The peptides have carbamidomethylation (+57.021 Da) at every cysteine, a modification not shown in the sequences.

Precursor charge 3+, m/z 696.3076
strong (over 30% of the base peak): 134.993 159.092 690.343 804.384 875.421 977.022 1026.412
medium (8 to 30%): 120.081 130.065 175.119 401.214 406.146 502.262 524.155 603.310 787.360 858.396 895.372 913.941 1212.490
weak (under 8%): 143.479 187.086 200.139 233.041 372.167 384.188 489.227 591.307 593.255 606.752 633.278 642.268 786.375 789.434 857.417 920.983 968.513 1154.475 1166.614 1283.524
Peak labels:
175.119 → y1
401.214 → y3
502.262 → y4
603.310 → y5
690.343 → y6
804.384 → y7
875.421 → y8
372.167 → b3
633.278 → b5
895.372 → b7
1026.412 → b8
1212.490 → b9
606.752 → b9^2+
1283.524 → b10
642.268 → b10^2+
384.188 → y3-NH3
786.375 → y7-H2O
787.360 → y7-NH3
857.417 → y8-H2O
858.396 → y8-NH3
120.081 → imm. F
159.092 → imm. W
Top candidate: SFHNFFDMWANSTTPER
Probability correct: 99%
Competing matches: none in contention
PTMs: none | Calculated mass: 2085.9003 Da | Precursor error: +0.3 ppm | Intensity explained: 64% | Bond coverage: 11 of 16 | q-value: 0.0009 | Protein match: Condensin complex subunit capg-1 (capg-1, G5EFJ4) | Protein's organism: Caenorhabditis elegans | Measured neutral mass: 2085.901 Da

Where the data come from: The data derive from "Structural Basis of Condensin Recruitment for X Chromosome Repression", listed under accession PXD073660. The sample comes from Caenorhabditis elegans. Recorded for this sample: treatment: BS3 cross-linking; dose: 0.5 mM BS3; extract: in-gel trypsin digest of cross-linked bands. The sample was digested using trypsin. Measurements were performed with Orbitrap Ascend as the instrument.